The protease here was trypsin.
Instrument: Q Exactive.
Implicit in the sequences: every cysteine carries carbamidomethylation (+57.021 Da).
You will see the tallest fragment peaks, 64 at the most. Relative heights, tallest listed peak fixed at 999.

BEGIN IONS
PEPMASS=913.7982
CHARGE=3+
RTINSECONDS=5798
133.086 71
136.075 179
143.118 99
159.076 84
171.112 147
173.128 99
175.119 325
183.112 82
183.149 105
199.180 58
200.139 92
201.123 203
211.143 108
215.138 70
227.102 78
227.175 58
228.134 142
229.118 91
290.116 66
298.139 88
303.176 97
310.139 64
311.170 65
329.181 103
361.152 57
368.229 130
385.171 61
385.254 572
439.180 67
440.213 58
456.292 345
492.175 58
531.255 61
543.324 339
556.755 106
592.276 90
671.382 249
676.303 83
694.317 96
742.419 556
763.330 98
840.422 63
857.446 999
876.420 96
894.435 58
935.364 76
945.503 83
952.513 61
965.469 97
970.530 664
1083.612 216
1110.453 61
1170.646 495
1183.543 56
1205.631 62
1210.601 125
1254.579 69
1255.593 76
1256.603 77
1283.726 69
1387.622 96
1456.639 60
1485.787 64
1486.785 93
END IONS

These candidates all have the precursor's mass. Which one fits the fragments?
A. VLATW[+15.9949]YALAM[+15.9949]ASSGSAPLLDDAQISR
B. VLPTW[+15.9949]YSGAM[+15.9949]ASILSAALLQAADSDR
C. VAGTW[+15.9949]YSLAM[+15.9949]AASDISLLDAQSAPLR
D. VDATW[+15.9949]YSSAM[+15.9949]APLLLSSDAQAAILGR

VAGTW[+15.9949]YSLAM[+15.9949]AASDISLLDAQSAPLR, listed as C. Tally of matched b and y ions: 1 for A, 1 for B, 22 for C and 1 for D.

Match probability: 90%
Peak assignments: 857.446 is y8; 970.530 is y9; 385.254 is y3; 742.419 is y7; 1170.646 is y11; 456.292 is y4; 543.324 is y5; 175.119 is y1; 671.382 is y6; 1083.612 is y10; 201.123 is SL internal; 136.075 is imm Y; 171.112 is b2; 228.134 is b3; 368.229 is y3-17; 211.143 is PL internal; 183.149 is PL-28 internal; 329.181 is b4; 173.128 is SL-28 internal; 143.118 is a2; 965.469 is b9; 694.317 is b6; 876.420 is b8-18; 1486.785 is y14+i; 200.139 is a3; 229.118 is DI internal; 159.076 is GT internal; 676.303 is b6-18; 183.112 is SL-18 internal; 1254.579 is b12; 1283.726 is y12; 290.116 is AM[+15.9949]A internal; 311.170 is b4-18; 1485.787 is y14; 840.422 is y8-17; 952.513 is y9-18; 531.255 is b5; 1456.639 is b14; 894.435 is b8; 199.180 is LL-28 internal; 227.175 is LL internal; 361.152 is GTW[+15.9949] internal; 1183.543 is b11